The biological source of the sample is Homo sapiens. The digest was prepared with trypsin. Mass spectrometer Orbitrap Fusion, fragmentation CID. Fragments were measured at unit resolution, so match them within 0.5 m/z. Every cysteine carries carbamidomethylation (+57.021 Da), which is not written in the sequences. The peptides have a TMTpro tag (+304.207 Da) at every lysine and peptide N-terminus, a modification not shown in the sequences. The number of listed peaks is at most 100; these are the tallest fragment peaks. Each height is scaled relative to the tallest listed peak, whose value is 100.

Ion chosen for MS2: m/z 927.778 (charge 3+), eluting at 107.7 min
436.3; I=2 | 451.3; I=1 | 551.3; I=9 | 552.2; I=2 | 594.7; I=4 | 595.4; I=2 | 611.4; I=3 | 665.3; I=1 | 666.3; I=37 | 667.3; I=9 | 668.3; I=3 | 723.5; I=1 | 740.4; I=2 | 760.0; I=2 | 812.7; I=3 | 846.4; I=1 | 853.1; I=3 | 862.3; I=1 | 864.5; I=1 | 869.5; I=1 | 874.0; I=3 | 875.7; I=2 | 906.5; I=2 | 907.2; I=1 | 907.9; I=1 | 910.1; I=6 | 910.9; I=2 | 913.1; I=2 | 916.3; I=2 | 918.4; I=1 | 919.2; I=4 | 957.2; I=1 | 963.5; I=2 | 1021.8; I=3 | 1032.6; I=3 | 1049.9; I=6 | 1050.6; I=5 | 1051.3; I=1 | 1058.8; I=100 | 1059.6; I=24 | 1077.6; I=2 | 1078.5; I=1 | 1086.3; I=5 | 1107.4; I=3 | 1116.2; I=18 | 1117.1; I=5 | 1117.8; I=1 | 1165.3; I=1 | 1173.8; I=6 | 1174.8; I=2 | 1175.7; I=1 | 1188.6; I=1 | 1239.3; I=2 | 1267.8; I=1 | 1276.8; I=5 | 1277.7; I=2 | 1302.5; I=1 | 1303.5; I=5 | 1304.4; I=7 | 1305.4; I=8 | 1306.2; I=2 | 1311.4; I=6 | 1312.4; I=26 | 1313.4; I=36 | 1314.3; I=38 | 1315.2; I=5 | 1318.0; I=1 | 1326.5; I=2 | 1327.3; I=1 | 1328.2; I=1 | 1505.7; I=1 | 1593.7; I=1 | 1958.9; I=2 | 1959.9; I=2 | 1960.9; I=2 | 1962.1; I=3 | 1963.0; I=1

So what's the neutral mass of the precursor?
2780.312 Da. Working: subtract the proton mass 1.00728 from the m/z, then multiply by 3.

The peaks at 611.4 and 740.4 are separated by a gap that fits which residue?
Observed difference: 129.0. Matching residue: glutamate (E). Residue mass: 129.0.

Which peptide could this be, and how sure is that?
MDDPTVNWSNERYEECK
Match confidence: 99%

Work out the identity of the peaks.
611.4 (y(2)); 740.4 (y(3)); 1032.6 (y(5)); 594.7 (y(6)++); 853.1 (y(10)++); 910.1 (y(11)++); 1058.8 (y(14)++); 1116.2 (y(15)++); 1173.8 (y(16)++); 551.3 (b(2)); 666.3 (b(3)); 1021.8 (b(14)++); 1086.3 (b(15)++); 552.2 (b(2) 13C); 667.3 (b(3) 13C)

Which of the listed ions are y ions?
y2, y3, y5, y6, y10, y11, y14, y15 and y16.

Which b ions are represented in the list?
b2, b3, b14 and b15.

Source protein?
Eukaryotic peptide chain release factor GTP-binding subunit ERF3A (GSPT1, P15170), residues 222 to 238.

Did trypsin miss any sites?
Uncut after R12; total 1.